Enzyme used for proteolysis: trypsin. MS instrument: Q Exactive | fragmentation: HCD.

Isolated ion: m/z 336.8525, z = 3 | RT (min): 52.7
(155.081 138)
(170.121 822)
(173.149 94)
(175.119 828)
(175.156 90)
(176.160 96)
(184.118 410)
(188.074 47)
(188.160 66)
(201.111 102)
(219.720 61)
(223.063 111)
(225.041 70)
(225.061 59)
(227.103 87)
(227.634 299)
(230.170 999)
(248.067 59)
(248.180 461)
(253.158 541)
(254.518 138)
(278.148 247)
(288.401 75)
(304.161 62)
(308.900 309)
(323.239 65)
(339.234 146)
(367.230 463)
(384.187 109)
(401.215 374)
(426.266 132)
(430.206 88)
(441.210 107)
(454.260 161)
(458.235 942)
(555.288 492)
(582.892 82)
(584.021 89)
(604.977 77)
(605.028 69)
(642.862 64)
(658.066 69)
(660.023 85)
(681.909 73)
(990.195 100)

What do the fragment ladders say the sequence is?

The precursor ion at m/z 336.8525 carries charge 3+, so its neutral mass is 1007.536 Da.

Take water plus a proton (19.018) as the start and read the y series from the C-terminus:
y1 175.119: +156.101 = R
y2 304.161: +129.042 = E
y3 401.215: +97.054 = P
y4 458.235: +57.020 = G
y5 555.288: +97.053 = P
From the last y ion to the intact peptide (MH+): 453.25 = a gap that could be H + S, after taking off the terminal +229.16

b series from the N-terminal end, starting value H+ (1.007):
b1 367.230: +366.223 = H with the terminal +229.16
b2 454.260: +87.030 = S

The matched peptide is (tmt)-HSPGPER, calculated mass 1007.535 Da.

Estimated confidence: very strong, 99%
Fragment ions:
whole tag	230.17
y(4)	458.24
y(1)	175.12
y(5)	555.29
b(1)	367.23
b(1)++	184.12
y(3)	401.22
b(2)++	227.63
y(5)++	278.15
b(2)	454.26
a(1)	339.23
internal-PG	155.08
a(2)	426.27
y(3)-NH3	384.19
y(4)-NH3	441.21
y(3)++	201.11
internal-PE	227.10
y(2)	304.16